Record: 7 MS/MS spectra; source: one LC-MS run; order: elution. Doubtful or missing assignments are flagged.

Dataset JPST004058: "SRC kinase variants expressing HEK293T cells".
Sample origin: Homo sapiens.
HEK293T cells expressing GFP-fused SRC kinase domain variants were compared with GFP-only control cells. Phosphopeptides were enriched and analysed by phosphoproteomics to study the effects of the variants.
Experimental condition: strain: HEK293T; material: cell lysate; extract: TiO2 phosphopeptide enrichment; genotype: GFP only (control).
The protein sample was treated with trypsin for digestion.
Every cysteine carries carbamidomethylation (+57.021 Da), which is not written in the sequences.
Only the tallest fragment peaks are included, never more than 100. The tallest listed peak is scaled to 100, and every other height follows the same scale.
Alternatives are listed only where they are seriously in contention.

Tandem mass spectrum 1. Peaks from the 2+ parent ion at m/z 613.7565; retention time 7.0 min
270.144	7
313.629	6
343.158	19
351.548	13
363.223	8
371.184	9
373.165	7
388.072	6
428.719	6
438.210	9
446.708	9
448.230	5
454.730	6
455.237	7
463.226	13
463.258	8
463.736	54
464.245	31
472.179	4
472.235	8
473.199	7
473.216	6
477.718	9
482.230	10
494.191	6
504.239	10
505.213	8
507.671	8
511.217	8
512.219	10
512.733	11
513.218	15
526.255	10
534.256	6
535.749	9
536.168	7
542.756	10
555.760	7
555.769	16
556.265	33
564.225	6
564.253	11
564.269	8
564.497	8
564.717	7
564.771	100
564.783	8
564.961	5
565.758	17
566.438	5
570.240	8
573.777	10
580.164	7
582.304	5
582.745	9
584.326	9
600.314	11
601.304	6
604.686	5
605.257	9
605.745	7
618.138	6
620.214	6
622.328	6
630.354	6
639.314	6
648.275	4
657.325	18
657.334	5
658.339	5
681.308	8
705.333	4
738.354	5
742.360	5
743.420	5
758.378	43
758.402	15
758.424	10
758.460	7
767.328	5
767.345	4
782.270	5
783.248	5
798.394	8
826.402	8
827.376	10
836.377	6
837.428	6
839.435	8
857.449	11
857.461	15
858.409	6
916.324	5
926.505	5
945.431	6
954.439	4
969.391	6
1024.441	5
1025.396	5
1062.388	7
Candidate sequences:
#1 SDS[Phospho]VTGHTSQK (prob. 95%)
Matched intensity: 29%; Bond coverage: 7 of 10; Species: Homo sapiens
Peak assignments: {"precursor-H3PO4++": 564.771, "y9-H3PO4++": 463.736, "y7": 758.378, "y5": 600.314, "y8": 857.449, "y9++": 512.733, "y7-NH3++": 371.184, "y8-H2O": 839.435, "y10++": 570.240, "y4": 463.258, "b10-H2O": 1062.388, "y6-H2O": 639.314, "y5-H2O": 582.304, "y9": 1024.441, "y6": 657.334, "b8-H3PO4": 767.328}

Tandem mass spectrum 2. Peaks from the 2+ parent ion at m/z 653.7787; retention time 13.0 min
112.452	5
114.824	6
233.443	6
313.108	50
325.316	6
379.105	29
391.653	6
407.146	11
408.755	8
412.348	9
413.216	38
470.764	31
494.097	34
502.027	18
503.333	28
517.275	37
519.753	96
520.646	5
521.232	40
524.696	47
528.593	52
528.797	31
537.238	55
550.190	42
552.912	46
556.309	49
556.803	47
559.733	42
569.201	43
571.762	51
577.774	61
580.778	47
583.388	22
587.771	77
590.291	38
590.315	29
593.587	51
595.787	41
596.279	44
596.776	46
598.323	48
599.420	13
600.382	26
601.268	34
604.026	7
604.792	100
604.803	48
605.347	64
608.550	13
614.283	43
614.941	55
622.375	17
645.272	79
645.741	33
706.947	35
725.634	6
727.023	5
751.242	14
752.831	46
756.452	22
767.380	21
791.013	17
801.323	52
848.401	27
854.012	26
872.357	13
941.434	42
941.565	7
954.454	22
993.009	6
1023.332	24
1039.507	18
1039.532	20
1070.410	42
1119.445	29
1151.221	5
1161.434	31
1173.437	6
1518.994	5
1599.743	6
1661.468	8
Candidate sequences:
#1 ST[Phospho]PSSS[Phospho]PSLRK (prob. 55%)
#2 S[Phospho]TPSSS[Phospho]PSLRK (prob. 40%)
The fragments leave the site open.
Species: Homo sapiens
Peak assignments (top candidate): {"precursor-H3PO4++": 604.792, "y9++": 519.753, "precursor-NH3++": 645.272, "y8": 941.434, "y9-H3PO4++": 470.764, "y4": 503.333, "y5": 600.382, "y6": 767.380}

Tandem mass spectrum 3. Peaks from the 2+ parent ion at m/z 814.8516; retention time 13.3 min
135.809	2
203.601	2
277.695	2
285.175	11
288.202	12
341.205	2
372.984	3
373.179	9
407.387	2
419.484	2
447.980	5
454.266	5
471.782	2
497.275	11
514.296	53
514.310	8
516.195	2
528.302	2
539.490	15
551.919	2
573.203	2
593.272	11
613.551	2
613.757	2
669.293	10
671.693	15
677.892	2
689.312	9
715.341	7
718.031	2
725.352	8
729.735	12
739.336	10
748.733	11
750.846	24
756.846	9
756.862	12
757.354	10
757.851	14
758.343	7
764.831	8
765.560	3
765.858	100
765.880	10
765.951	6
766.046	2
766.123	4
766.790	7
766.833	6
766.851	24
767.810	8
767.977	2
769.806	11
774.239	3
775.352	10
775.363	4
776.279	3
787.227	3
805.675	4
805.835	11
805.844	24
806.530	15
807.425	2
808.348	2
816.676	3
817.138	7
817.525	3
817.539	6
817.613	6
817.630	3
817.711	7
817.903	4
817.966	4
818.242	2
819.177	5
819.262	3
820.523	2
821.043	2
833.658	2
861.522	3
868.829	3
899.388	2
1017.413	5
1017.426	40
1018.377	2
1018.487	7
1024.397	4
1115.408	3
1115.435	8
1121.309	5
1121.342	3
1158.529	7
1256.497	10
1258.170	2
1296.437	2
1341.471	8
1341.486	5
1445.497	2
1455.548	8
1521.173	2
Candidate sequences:
#1 RTDANESSSS[Phospho]PEIR (prob. 30%)
#2 RTDANES[Phospho]SSSPEIR (prob. 15%)
#3 RTDANESS[Phospho]SSPEIR (prob. 10%)
The fragments leave the site open.
Peak assignments (top candidate): {"precursor-H3PO4++": 765.858, "y4": 514.296, "b10-H3PO4": 1017.426, "precursor-H2O++": 805.844, "y2": 288.202, "y4-NH3": 497.275, "b6-H2O": 669.293, "y11": 1256.497, "b3": 373.179, "y13-NH3": 1455.548, "y11-H3PO4": 1158.529, "b12": 1341.486, "b10": 1115.408}

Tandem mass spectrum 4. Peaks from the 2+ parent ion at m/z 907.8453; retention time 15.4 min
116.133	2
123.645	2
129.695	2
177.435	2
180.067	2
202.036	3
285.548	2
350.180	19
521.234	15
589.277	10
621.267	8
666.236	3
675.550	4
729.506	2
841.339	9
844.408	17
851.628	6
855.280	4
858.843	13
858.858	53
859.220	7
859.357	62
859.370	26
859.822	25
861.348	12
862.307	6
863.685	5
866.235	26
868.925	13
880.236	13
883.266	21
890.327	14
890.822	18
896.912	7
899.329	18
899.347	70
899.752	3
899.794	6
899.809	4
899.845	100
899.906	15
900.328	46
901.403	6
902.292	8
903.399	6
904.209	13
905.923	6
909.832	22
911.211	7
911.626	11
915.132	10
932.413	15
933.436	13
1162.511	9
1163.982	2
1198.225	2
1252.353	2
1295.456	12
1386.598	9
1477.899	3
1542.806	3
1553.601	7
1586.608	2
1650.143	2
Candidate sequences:
#1 CTS[Phospho]HSETPTVDDEEK (prob. 55%)
#2 CTSHS[Phospho]ETPTVDDEEK (prob. 35%)
The fragments leave the site open.
Species: Homo sapiens
Peak assignments (top candidate): {"precursor-H3PO4++ isotope": 859.357, "precursor-H3PO4++": 858.858, "b7": 883.266, "precursor-NH3++": 899.329, "y8": 932.413, "b11": 1295.456, "y12": 1386.598, "y10": 1162.511, "y13": 1553.601}

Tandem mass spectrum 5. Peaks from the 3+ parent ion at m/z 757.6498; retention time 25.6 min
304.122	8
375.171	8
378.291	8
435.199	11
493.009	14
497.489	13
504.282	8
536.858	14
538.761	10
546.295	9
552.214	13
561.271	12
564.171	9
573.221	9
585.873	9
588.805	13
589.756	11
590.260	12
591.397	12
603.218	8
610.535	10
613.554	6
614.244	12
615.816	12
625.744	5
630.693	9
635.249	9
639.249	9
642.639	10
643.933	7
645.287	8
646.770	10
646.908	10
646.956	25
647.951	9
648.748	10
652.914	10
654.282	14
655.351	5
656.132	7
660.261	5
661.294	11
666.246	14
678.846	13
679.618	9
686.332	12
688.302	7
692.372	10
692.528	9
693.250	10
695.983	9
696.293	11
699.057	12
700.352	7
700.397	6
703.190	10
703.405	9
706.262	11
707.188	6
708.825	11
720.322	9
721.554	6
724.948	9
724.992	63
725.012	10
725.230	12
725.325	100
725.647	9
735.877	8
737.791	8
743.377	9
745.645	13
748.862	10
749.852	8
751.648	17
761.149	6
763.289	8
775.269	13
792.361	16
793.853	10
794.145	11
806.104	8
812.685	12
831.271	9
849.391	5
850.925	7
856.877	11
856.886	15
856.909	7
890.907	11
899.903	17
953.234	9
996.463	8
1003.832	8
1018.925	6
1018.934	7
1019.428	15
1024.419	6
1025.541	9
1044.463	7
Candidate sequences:
#1 SFS[Phospho]ASQSTDREGAS[Phospho]PVTEVR (prob. 55%)
#2 S[Phospho]FSASQSTDREGAS[Phospho]PVTEVR (prob. 20%)
#3 SFSAS[Phospho]QSTDREGAS[Phospho]PVTEVR (prob. 10%)
The fragments leave the site open.
Species: Homo sapiens
Peak assignments (top candidate): {"precursor-H3PO4+++ isotope": 725.325, "precursor-H3PO4+++": 724.992, "precursor-H2O+++": 751.648, "y16++": 899.903, "y14++": 792.361, "b7": 775.269, "b6-H3PO4": 590.260, "y16-H2O++": 890.907, "b11-H3PO4++": 589.756, "y14-H3PO4++": 743.377, "y18+++": 679.618, "b4-H3PO4": 375.171, "y4": 504.282, "y16-H3PO4++": 850.925, "y6": 700.397, "y18++": 1018.925, "y7-H2O": 849.391}

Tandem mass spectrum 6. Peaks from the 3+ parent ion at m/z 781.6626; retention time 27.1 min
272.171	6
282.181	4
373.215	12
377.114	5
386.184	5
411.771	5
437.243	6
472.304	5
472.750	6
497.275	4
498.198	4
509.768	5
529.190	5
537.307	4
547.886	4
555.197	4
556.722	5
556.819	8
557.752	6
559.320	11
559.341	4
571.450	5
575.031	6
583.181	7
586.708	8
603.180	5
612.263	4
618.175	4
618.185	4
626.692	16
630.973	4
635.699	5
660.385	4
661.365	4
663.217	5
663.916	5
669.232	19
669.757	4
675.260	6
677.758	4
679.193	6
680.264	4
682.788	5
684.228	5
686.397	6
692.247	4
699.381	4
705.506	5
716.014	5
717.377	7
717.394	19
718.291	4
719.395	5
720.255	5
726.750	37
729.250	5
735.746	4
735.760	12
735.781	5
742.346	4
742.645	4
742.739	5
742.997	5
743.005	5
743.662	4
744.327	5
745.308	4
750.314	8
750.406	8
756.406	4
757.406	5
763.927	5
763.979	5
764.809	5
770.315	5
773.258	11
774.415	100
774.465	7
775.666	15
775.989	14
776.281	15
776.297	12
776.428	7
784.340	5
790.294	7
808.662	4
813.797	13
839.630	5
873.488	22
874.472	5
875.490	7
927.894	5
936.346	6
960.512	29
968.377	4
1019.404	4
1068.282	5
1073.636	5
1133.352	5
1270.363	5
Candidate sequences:
#1 RTSS[Phospho]TCS[Phospho]NESLSVGGTSVTPR (prob. 20%)
#2 RTS[Phospho]STCS[Phospho]NESLSVGGTSVTPR (prob. 15%)
#3 RTSS[Phospho]TCSNES[Phospho]LSVGGTSVTPR (prob. 10%)
#4 RTS[Phospho]STCSNES[Phospho]LSVGGTSVTPR (prob. 10%)
The fragments leave the site open.
Peak assignments (top candidate): {"y8": 774.415, "b12-H2O++": 726.750, "y10": 960.512, "y9": 873.488, "y7": 717.394, "b10-H2O++": 626.692, "b13-H2O++": 776.281, "precursor-H2O+++": 775.666, "precursor-NH3+++": 775.989, "b14++": 813.797, "y3": 373.215, "b6": 773.258, "y5": 559.320, "b10-H3PO4++": 586.708, "b9-H2O++": 583.181, "b17++": 936.346, "y9++": 437.243, "y2": 272.171, "b10++": 635.699, "b14-H3PO4++": 764.809, "b10": 1270.363, "b11++": 692.247, "y7-H2O": 699.381, "y11++": 537.307, "b12++": 735.746, "y8-H2O": 756.406}

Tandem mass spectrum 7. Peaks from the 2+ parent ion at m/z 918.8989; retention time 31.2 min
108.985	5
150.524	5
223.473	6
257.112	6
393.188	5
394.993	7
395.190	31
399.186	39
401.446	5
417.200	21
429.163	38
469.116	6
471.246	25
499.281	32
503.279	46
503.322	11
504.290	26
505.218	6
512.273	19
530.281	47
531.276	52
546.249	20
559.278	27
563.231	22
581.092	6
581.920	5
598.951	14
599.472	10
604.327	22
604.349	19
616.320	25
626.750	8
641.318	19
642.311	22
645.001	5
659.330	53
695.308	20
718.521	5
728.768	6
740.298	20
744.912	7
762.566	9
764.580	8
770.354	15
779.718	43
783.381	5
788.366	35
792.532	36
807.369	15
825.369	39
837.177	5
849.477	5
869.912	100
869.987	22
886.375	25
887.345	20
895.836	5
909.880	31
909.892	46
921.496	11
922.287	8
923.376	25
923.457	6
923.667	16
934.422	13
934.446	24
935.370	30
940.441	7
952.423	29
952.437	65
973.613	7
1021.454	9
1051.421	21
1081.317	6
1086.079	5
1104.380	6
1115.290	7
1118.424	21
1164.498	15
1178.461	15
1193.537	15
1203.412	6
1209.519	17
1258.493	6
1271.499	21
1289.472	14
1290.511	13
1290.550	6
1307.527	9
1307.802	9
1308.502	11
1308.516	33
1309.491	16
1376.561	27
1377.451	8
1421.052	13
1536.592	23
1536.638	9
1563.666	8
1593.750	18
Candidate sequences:
#1 TSLDIEEYS[Phospho]DTEVQK (prob. 75%)
#2 TSLDIEEY[Phospho]SDTEVQK (prob. 25%)
The fragments leave the site open.
Species: Homo sapiens
Peak assignments (top candidate): {"precursor-H3PO4++": 869.912, "b6": 659.330, "b5": 530.281, "y4": 503.279, "precursor-H2O++": 909.892, "b4-H2O": 399.186, "b7": 788.366, "internal LDIE": 471.246, "y5": 604.327, "b9": 1118.424, "b4": 417.200, "b6-H2O": 641.318, "b5-H2O": 512.273, "y10-H3PO4": 1209.519, "b7-H2O": 770.354, "y9": 1178.461, "y10-H2O": 1289.472, "y10": 1307.527}